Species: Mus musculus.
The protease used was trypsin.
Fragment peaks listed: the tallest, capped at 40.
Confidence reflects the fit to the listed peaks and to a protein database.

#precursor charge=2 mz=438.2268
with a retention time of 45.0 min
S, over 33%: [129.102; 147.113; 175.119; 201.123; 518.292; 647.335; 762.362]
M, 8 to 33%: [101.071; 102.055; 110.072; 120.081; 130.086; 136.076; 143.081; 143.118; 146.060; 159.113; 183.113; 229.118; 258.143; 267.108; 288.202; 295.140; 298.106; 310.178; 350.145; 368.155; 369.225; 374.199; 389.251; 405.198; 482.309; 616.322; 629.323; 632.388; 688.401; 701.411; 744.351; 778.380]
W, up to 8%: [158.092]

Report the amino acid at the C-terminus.
R = arginine.

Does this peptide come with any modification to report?
No.

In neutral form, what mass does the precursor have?
The expression (m/z − 1.00728) × 2 evaluates to 874.439 Da.

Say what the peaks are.
y1 +R	175.12
y2 +L	288.20
y3 +T	389.25
y4 +E	518.29
y5 +E	647.34
y6 +D	762.36
b2 +LD	229.12
y1-NH3	158.09
y5-H2O	629.32
y6-H2O	744.35
a2	201.12
imm E	102.06

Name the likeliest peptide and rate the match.
LDEETLR
ID confidence: very high, 99%
Runners-up: none